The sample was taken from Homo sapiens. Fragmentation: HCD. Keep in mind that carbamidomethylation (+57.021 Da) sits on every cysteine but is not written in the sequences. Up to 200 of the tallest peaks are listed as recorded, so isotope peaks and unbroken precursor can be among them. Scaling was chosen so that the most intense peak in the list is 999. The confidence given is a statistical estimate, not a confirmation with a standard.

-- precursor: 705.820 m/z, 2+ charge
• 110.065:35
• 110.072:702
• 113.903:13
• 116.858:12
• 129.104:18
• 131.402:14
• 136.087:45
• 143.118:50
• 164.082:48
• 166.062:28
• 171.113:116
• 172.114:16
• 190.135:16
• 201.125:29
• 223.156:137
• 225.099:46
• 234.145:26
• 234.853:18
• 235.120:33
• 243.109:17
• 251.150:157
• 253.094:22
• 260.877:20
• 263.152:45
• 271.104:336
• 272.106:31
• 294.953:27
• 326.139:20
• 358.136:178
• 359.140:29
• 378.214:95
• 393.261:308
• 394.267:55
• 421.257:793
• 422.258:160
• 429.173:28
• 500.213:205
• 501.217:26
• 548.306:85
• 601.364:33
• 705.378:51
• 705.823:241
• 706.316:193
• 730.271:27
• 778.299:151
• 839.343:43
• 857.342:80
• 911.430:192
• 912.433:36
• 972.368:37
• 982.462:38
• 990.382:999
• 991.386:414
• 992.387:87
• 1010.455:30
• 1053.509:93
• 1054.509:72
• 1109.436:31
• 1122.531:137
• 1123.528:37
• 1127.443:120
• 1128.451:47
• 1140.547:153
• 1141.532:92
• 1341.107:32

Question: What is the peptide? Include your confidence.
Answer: AVIHPDYDAASHD
Certainty: 0.99

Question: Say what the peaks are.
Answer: 110.07 is imm H, 143.12 is a2, 171.11 is b2, 223.16 is int IH-CO, 225.10 is int SH, 235.12 is int HP, 251.15 is int IH, 253.09 is y2-H2O, 271.10 is y2, 272.11 is y2 isotope, 358.14 is y3, 359.14 is y3 isotope, 393.26 is a4, 394.27 is a4 isotope, 421.26 is b4, 422.26 is b4 isotope, 429.17 is y4, 500.21 is y5, 501.22 is y5 isotope, 705.82 is prec^2, 778.30 is y7, 911.43 is b8, 912.43 is b8 isotope, 972.37 is y9-H2O, 982.46 is b9, 990.38 is y9, 991.39 is y9 isotope, 992.39 is y9 2nd isotope, 1053.51 is b10, 1054.51 is b10 isotope, 1109.44 is y10-H2O, 1122.53 is b11-H2O, 1123.53 is b11-H2O isotope, 1127.44 is y10, 1128.45 is y10 isotope, 1140.55 is b11

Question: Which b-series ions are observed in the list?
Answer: b2, b4, b8, b9, b10 and b11.

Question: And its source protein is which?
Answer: Kallikrein-6 (KLK6, Q92876), residues 92 to 104.

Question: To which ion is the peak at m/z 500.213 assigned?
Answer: Peak at m/z 500.213, assigned y5: the last 5 residues (AASHD), charge 1+.